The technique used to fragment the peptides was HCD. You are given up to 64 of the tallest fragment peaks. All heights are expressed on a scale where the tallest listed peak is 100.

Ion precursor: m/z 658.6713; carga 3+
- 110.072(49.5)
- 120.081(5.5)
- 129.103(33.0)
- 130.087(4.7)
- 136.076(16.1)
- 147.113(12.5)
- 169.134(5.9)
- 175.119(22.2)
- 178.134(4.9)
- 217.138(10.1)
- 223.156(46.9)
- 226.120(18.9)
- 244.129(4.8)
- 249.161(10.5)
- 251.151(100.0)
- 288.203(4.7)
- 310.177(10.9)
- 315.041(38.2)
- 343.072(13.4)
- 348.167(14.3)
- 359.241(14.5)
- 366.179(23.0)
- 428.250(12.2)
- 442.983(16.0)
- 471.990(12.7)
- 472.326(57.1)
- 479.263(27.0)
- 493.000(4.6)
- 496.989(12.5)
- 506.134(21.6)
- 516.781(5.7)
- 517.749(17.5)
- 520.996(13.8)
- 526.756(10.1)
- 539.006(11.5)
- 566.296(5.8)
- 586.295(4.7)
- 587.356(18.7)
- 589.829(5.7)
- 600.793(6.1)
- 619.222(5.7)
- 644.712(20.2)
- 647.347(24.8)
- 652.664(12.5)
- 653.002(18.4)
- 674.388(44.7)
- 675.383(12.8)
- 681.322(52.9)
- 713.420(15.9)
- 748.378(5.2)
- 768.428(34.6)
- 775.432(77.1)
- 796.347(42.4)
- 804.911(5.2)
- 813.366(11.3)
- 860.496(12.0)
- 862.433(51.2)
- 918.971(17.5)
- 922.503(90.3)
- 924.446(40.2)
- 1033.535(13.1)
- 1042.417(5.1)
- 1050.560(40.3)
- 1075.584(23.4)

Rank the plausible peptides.
* HLDISDDKQFTSDIALR	0.99

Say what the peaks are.
ion	m/z
Imm-H	110.07
Imm-F	120.08
y1	175.12
a2	223.16
int(DK)	244.13
b2	251.15
y2	288.20
b3-18	348.17
y3	359.24
b3	366.18
y4	472.33
b4	479.26
y9-18^2+	516.78
b9-18^2+	517.75
b9^2+	526.76
b5	566.30
y5	587.36
y10^2+	589.83
y11^2+	647.35
precursor-18^3+	652.66
precursor-17^3+	653.00
y6	674.39
b6	681.32
y13^2+	748.38
y7	775.43
b7	796.35
y14^2+	804.91
y15^2+	862.43
y16^2+	918.97
y8	922.50
b8	924.45
y9-17	1033.54
y9	1050.56

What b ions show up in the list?
b2, b3, b4, b5, b6, b7, b8 and b9.

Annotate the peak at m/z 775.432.
It is y7 at m/z 775.432: the last 7 residues (TSDIALR), charge 1+.

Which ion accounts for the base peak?
m/z 251.151 corresponds to b2, i.e. the first 2 residues (HL), charge 1+.

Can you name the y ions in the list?
y1, y2, y3, y4, y5, y6, y7, y8, y9, y10, y11, y13, y14, y15 and y16.